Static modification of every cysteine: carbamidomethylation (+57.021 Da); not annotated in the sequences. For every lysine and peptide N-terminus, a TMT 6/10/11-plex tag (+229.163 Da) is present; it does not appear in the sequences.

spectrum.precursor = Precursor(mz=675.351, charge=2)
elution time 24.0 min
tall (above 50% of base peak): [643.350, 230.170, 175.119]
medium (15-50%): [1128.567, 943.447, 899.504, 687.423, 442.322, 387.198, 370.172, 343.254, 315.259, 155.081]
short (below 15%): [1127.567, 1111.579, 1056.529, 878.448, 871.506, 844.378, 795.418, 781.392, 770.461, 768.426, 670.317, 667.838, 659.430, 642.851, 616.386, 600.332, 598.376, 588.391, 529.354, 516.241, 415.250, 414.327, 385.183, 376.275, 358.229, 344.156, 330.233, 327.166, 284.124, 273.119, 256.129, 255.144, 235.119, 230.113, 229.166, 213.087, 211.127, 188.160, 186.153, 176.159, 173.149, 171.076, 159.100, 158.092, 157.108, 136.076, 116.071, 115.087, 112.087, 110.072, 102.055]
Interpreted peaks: y(1) +R at 175.12, y(3) +PD at 387.20, y(4) +E at 516.24, b(1) +I at 343.25, b(2) +V at 442.32, b(3) +S at 529.35, b(4) +S at 616.39, b(5) +A at 687.42, y(1)-H2O at 157.11, y(1)-NH3 at 158.09, y(2)-NH3 at 273.12, y(3)-NH3 at 370.17, y(6)-CH4SO at 670.32, y(8)-CH4SO at 844.38, y(9)-CH4SO at 943.45, b(4)-H2O at 598.38, b(6)-CH4SO at 770.46, b(7)-CH4SO at 899.50, b(9)-CH4SO at 1111.58, a(1) at 315.26, a(2) at 414.33, a(4) at 588.39, a(5) at 659.43, prec-CH4SO++ at 643.35, imm(E) at 102.06, imm(R-NH3) at 112.09, tag ion at 230.17
First choice: IVSSAM[Oxidation]EPDR [99%]
Formula: C53[13C]4H97N14[15N]O20S; Calculated mass: 1348.6860 Da; Bond coverage: 8 of 9; From protein: Complement factor H (CFH, P08603); Residues: 157-166; Protein's organism: Homo sapiens; Neutral mass: 1348.687 Da; Residues the ladder does not order: P8-D9

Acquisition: The sample derives from Homo sapiens. The sample: run type: fraction series; material: corneal stroma tissue (surgical lenticule); clinical group: myopia; tmt channels: low myopia (3 pools) and high myopia (3 pools); fraction: fraction 2. Proteins were cut into peptides with trypsin. MS instrument: Q Exactive | fragmentation: HCD.